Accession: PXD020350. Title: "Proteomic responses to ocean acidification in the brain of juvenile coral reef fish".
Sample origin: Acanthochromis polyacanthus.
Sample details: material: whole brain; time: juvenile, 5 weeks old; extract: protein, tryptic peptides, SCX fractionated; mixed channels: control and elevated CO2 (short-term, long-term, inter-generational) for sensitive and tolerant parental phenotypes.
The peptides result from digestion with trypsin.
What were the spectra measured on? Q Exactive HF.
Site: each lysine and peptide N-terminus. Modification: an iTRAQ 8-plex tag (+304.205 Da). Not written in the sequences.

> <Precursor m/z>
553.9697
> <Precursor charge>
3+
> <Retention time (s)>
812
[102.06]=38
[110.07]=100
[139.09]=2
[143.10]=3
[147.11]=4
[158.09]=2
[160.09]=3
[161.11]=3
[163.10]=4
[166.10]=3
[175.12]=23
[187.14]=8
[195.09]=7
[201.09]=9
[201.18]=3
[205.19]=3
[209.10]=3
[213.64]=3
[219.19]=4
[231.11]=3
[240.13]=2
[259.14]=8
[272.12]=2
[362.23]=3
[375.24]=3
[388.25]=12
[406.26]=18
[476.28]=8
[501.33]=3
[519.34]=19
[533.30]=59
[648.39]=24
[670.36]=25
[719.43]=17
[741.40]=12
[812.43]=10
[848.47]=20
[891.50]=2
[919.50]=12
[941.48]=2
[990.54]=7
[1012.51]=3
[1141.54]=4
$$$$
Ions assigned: 175.12 y1; 375.24 y3; 476.28 y4; 533.30 y5; 670.36 y6; 741.40 y7; 812.43 y8; 941.48 y9; 1012.51 y10; 1141.54 y11; 406.26 b1; 519.34 b2; 648.39 b3; 719.43 b4; 848.47 b5; 919.50 b6; 990.54 b7; 158.09 y1-NH3; 259.14 y2-NH3; 501.33 b2-H2O; 195.09 HG internal; 201.09 EA internal; 209.10 AH internal; 102.06 imm E; 110.07 imm H
Ranking:
- TIEAEAAHGTVTR (99%)
Modified residues: only the fixed ones | Formula: C63[13C]7H118N21[15N]O24 | Theoretical neutral mass: 1658.8895 Da | Mass error: -1.3 ppm | Explained intensity: 87% | Backbone bonds with an ion: 11 of 12 | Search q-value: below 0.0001 | Precursor neutral mass: 1658.887 Da